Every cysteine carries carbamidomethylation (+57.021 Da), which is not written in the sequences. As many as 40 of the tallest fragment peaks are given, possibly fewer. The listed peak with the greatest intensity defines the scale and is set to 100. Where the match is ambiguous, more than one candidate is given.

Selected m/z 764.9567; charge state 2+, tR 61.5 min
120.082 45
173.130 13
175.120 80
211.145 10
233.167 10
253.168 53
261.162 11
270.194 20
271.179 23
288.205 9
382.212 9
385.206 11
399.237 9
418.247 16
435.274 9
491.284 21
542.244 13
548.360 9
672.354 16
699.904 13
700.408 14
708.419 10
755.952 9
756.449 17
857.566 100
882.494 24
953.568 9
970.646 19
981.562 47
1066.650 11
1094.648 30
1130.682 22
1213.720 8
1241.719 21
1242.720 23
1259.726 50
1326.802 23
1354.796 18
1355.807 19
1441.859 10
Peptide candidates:
* LRECLPLVIFLR | 99%
Mods: only the fixed ones | Calculated monoisotopic mass: 1527.8959 Da | Protein match: 40S ribosomal protein S4 (LOC113495374, A0A7E5VNH5) | Measured neutral mass: 1527.899 Da | Order taken from the database: none
Ions assigned:
mz,ion
120.082,imm. F
175.120,y1
211.145,internal LP
233.167,internal IF-CO
253.168,b2-NH3
261.162,internal IF
270.194,b2
271.179,y2-NH3
288.205,y2
382.212,b3-NH3
385.206,b6++
399.237,b3
418.247,y3-NH3
435.274,y3
491.284,b8++
542.244,b4-NH3
548.360,y4
672.354,b5
699.904,y11-NH3++
700.408,y11-NH3++ M+1
708.419,y11++
755.952,prec-H2O++
756.449,prec-NH3++
857.566,y7
882.494,b7
953.568,a8
970.646,y8
981.562,b8
1066.650,a9
1094.648,b9
1130.682,y9
1213.720,a10
1241.719,b10
1242.720,b10 M+1
1259.726,y10
1326.802,a11
1354.796,b11
1355.807,b11 M+1

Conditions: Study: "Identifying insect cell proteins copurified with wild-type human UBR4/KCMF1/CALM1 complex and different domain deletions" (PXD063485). Sample origin: Trichoplusia ni. Human UBR4/KCMF1/CALM1 E4 ubiquitin ligase complexes (wild type and deletions of the KCMF1 ZZ-DZB domain, the UBR4 BS2 domain or the UBR4 UBL domain) were purified from insect cells. LC-MS identified insect proteins that copurify with the complexes, looking for proteins lost on domain deletion. Digests with three proteases were used to map the native N-termini of the copurified proteins. Each run is a combined search result covering several complex variants. Conditions of this sample: strain: High Five cells; material: purified recombinant human UBR4/KCMF1/CALM1 complex with copurified insect proteins; extract: HisTrap affinity and size-exclusion purification. Digestion: trypsin. Instrument = Orbitrap Exploris 480; fragmentation = HCD.